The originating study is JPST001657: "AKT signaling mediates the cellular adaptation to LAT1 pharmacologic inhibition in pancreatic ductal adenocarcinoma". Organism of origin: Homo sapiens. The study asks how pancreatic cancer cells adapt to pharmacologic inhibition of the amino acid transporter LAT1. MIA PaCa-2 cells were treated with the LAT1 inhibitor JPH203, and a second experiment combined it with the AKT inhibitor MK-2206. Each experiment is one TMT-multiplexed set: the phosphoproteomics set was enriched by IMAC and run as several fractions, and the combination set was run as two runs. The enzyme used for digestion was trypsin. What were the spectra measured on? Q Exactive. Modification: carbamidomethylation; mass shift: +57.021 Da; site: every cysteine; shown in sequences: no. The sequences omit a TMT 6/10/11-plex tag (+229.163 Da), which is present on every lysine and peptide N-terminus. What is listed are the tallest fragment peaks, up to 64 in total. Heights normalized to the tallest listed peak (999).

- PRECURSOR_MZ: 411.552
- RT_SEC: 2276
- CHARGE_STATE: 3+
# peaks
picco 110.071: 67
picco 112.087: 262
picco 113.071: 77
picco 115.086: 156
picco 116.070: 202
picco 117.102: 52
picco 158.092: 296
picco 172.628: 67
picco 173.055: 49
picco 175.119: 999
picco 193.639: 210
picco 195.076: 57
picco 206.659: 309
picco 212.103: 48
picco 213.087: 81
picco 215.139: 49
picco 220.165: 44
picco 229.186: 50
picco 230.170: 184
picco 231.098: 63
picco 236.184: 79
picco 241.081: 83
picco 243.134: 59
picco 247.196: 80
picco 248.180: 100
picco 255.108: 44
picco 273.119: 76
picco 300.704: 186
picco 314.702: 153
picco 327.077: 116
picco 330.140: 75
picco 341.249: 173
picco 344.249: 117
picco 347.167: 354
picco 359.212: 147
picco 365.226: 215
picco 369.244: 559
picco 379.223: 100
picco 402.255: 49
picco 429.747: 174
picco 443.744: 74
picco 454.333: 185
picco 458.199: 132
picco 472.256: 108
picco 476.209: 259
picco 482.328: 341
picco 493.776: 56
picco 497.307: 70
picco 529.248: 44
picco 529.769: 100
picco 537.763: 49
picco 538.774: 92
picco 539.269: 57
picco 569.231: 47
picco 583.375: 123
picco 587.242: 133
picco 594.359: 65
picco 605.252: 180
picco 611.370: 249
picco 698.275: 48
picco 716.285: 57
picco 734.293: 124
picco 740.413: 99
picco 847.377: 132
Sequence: RLEEEGDR (confidence 99%)
Modified residues: only the fixed ones; Calculated monoisotopic mass: 1231.6360 Da; Bond coverage: 7 of 7; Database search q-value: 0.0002; Organism: Homo sapiens
Marked peaks:
y1	175.119
y3	347.167
b2-NH3	482.328
y1-NH3	158.092
imm(R-NH3)	112.087
y4	476.209
b3-NH3	611.370
b1²⁺	193.639
tag ion	230.170
y5	605.252
b3²⁺	314.702
y5-H2O	587.242
y4-H2O	458.199
y7	847.377
y6	734.293
b6²⁺	472.256
b7²⁺	529.769
b4²⁺	379.223
b4-NH3	740.413
y2-NH3	273.119
y3-NH3	330.140
b5²⁺	443.744
internal LE	243.134
y6-H2O	716.285
internal LE-CO	215.139
internal GD	173.055